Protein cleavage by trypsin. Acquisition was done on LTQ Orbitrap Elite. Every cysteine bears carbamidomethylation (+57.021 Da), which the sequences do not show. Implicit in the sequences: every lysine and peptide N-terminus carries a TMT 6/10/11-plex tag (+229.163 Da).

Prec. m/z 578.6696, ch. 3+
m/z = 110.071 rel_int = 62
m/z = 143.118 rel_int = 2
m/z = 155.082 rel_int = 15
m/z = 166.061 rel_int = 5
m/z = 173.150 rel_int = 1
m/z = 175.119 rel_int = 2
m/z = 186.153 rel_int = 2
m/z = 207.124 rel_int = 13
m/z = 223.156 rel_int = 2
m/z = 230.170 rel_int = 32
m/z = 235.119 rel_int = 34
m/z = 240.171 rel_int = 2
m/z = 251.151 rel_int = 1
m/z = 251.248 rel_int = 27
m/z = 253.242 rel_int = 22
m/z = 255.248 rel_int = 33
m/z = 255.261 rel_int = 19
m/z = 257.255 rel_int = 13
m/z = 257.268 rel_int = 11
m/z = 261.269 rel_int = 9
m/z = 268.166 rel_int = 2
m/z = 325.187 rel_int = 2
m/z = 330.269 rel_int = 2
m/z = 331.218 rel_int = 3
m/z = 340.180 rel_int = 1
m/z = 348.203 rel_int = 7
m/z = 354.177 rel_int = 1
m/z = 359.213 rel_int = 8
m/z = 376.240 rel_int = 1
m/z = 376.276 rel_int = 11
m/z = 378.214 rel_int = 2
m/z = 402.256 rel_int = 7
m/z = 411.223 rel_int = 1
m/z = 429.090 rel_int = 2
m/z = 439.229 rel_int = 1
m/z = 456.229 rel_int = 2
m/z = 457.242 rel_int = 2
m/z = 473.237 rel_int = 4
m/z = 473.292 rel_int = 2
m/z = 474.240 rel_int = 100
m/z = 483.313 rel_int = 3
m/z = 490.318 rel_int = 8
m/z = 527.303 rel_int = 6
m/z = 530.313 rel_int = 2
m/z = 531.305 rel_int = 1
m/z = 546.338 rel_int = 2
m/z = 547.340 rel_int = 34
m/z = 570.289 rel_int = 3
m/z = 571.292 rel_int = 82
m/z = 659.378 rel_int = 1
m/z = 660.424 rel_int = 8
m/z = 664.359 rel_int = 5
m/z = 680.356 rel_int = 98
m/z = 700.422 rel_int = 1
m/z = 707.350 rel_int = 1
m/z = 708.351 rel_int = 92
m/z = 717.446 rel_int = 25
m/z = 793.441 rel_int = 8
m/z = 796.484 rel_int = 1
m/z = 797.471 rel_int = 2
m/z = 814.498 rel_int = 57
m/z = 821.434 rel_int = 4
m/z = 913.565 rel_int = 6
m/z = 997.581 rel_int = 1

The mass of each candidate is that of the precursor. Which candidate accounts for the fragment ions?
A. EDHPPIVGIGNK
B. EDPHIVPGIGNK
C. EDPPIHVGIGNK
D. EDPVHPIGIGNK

Option B. Match counts for b and y ions: 8 for A, 13 for B, 8 for C and 8 for D.

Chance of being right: 0.99
Assigned peaks: 110.07 immonium H, 155.08 internal PG, 207.12 internal PH-28, 223.16 internal HI-28, 230.17 intact tag, 235.12 internal PH, 251.15 internal HI, 268.17 internal PGI, 325.19 internal PGIG, 331.22 a1, 348.20 internal PHI, 359.21 b1, 376.28 y1, 411.22 b5^2+, 439.23 internal PGIGN, 456.23 b2-18, 473.29 y2-17, 474.24 b2, 490.32 y2, 530.31 y3-17, 547.34 y3, 571.29 b3, 660.42 y4, 680.36 a4, 700.42 y5-17, 708.35 b4, 717.45 y5, 793.44 a5, 797.47 y6-17, 814.50 y6, 821.43 b5, 913.57 y7